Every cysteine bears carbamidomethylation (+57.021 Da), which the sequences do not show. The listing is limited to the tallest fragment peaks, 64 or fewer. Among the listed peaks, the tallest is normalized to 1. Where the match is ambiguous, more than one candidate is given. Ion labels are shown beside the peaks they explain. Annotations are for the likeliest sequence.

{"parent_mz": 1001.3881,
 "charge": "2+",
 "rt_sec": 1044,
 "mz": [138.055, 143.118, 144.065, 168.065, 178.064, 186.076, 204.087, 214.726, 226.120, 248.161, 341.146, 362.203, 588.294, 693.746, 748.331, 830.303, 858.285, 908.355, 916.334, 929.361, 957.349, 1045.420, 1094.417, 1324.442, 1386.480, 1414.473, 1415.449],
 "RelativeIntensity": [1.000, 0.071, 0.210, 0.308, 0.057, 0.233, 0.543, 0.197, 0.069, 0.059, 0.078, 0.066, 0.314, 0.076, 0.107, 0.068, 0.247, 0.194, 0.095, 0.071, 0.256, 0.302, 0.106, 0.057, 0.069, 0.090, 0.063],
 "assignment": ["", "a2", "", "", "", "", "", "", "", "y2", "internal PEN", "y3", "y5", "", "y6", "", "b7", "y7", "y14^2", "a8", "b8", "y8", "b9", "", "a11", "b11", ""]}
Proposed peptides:
- AVCCDDHVHCCPENTK (confidence 99%)
Formula: C77H120N26O29S4 | Theoretical neutral mass: 2000.7597 Da | Error: +1.0 ppm | Intensity explained: 42% | Backbone bonds with an ion: 8 of 15 | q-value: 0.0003 | Protein match: Granulins domain-containing protein (DPMN_059675, A0A9D4C4F7) | Taxon: Dreissena polymorpha | Measured neutral mass: 2000.762 Da | Residues whose order the peaks leave open: A1-V2, C3-H7, P12-E13, T15-K16

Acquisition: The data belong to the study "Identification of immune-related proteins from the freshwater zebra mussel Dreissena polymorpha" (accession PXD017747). Source organism: Dreissena polymorpha. The proteins had been digested by trypsin. MS instrument: Q Exactive HF.